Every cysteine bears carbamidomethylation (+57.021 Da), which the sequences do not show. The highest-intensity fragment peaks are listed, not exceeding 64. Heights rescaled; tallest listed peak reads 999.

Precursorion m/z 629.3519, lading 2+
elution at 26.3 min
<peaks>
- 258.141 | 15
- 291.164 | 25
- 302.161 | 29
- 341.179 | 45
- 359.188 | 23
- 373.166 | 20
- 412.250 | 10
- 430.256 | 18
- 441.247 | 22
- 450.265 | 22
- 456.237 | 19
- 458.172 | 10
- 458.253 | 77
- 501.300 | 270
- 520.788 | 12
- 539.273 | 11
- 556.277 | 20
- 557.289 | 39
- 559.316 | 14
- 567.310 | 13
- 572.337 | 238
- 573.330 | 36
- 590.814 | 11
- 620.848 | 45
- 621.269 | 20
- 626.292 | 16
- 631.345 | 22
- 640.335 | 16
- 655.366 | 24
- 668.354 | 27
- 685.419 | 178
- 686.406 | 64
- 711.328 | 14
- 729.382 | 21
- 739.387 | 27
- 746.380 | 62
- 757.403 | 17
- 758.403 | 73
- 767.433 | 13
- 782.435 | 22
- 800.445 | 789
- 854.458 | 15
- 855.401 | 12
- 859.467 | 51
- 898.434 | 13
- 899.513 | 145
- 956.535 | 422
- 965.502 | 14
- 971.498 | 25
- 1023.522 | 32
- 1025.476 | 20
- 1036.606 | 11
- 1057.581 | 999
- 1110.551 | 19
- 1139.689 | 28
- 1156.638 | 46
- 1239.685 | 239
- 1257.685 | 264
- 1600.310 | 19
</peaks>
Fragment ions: 258.141 is internal VTG, 291.164 is y3, 341.179 is b4-H2O, 359.188 is b4, 373.166 is internal TGVD, 450.265 is y9²⁺, 458.253 is b5, 501.300 is y5, 572.337 is y6, 668.354 is b7-H2O, 685.419 is y7, 739.387 is b8-H2O, 757.403 is b8, 782.435 is y8-H2O, 800.445 is y8, 854.458 is b9, 899.513 is y9, 956.535 is y10, 1057.581 is y11, 1156.638 is y12
Proposed peptides:
1. TVTGVDIAPISGK, secure
Mods: none; Theoretical neutral mass: 1256.6976 Da; Precursor mass error: -6.6 ppm; Matched intensity: 71%; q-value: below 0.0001; Source protein: Actin-related protein 2/3 complex subunit (PDIGIT_LOCUS14867, A0A9W4UV15); Residues: 56-68

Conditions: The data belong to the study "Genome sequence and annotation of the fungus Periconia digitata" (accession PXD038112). The origin of the sample is Periconia digitata. Peptides were produced with trypsin as the protease. MS used: timsTOF Pro.